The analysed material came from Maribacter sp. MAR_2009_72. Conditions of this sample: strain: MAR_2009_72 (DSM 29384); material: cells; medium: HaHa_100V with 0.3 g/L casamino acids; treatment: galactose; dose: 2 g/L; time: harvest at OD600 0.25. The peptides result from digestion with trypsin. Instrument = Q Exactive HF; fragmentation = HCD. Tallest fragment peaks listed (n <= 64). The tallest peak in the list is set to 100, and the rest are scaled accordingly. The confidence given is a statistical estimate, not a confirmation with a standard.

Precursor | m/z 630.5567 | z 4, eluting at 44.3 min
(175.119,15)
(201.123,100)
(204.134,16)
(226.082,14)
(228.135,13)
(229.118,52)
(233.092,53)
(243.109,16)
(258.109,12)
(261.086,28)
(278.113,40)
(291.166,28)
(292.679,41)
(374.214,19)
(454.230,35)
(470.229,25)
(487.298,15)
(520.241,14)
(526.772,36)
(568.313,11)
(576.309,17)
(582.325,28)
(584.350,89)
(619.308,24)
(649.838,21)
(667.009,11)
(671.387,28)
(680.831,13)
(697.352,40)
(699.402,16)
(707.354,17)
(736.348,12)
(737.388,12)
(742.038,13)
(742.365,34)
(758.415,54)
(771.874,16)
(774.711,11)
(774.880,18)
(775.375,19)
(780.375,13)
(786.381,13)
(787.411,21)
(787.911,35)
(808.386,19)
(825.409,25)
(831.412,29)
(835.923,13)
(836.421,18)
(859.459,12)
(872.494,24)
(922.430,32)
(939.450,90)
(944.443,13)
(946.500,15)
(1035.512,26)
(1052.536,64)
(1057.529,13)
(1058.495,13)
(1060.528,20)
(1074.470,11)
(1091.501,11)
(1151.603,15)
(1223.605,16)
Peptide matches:
* YNQDNTLKEDFVLNQDKYSGK (confident)
Monoisotopic mass: 2518.1976 Da
Precursor mass error: +0.0 ppm
Bonds covered: 16 of 20
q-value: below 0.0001
Assignments: 939.450 y8, 1052.536 y9, 697.352 y6, 278.113 b2, 526.772 y9^2, 454.230 y4, 922.430 y8-NH3, 291.166 y3, 582.325 y5, 261.086 b2-NH3, 1035.512 y9-NH3, 825.409 y7, 470.229 y8^2, 649.838 y11^2, 808.386 y7-NH3, 836.421 y14^2 M+1, 576.309 y10^2, 707.354 y12^2, 771.874 y13^2, 204.134 y2, 243.109 int(NQ), 1151.603 y10, 520.241 int(KEDF), 228.135 int(LN), 835.923 y14^2, 1057.529 y18^2, 667.009 y17^3